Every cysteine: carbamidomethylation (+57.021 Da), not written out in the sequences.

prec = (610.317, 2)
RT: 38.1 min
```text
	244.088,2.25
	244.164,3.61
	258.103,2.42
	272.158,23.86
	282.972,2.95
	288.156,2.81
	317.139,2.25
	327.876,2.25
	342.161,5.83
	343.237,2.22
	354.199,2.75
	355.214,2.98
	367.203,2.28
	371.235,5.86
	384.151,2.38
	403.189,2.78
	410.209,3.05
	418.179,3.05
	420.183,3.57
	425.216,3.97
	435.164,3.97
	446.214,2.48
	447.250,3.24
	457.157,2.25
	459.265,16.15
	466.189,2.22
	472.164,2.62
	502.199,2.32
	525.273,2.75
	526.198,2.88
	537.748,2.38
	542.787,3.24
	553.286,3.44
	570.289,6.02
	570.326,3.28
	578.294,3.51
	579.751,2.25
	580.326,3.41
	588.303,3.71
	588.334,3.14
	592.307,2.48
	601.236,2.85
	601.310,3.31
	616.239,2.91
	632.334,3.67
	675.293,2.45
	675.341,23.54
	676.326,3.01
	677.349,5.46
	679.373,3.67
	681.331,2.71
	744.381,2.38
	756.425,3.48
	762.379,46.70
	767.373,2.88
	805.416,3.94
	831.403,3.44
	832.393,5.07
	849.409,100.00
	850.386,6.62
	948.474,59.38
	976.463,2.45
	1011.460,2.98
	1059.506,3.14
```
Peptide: TGIVSSSEGQVR
Reliability: confident
Modifications: none
Theoretical neutral mass: 1218.6204 Da
Bond coverage: 6 of 11
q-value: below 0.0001
Protein match: Mitochondrial escape protein 2 (yme2, O94689)
Protein positions: 417-428
Neutral mass: 1218.619 Da
Order taken from the database: T1-I3, G9-R12
Explained peaks: y8 (849.409); y9 (948.474); y7 (762.379); b3 (272.158); y6 (675.341); y4 (459.265); y5-H2O (570.289); b4 (371.235); y8-NH3 (832.393); y5 (588.303); b7 (632.334); a3 (244.164); y8-H2O (831.403); precursor-H2O^2+ (601.310)

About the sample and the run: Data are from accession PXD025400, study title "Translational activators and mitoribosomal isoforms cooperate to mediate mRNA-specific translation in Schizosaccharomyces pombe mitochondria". This sample is of Schizosaccharomyces pombe 927 origin. Sample details: material: mitochondria; extract: anti-cMyc immunoprecipitate. Protease used: trypsin. Source instrument: timsTOF Pro.